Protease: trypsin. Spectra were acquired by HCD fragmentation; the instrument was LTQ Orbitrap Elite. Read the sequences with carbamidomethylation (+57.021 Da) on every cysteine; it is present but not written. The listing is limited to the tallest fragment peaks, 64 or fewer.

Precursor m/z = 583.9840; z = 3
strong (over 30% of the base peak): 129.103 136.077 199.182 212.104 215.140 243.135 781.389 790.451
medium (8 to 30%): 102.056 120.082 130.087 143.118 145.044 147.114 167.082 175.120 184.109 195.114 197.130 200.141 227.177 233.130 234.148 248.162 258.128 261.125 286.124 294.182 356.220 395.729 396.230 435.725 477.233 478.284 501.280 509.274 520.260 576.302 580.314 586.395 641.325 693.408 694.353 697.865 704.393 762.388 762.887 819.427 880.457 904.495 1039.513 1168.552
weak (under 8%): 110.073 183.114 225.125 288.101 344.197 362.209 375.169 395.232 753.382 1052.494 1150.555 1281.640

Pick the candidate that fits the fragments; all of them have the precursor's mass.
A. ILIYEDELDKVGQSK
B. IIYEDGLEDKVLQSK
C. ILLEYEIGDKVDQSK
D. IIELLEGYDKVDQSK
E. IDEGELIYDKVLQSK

IIELLEGYDKVDQSK, listed as D. Matched ions (b and y): 5 for A, 5 for B, 11 for C, 16 for D and 3 for E.

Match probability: 0.99
Identified fragments: 102.056 imm(E); 129.103 y1-H2O; 130.087 y1-NH3; 136.077 imm(Y); 147.114 y1; 199.182 a2; 227.177 b2; 234.148 y2; 344.197 y3-H2O; 356.220 b3; 362.209 y3; 477.233 y4; 520.260 y9++; 576.302 y5; 641.325 y11++; 697.865 y12++; 704.393 y6; 753.382 y13-H2O++; 762.388 y13++; 762.887 y13++ iso1; 819.427 y7; 1039.513 y9; 1150.555 y10-H2O; 1168.552 y10; 1281.640 y11
Looks chimeric with: YPNPLANFTK (2+), giving 248.162 y2; 261.125 b2; 375.169 b3; 395.232 y3; 509.274 y4; 580.314 y5; 790.451 y7; 904.495 y8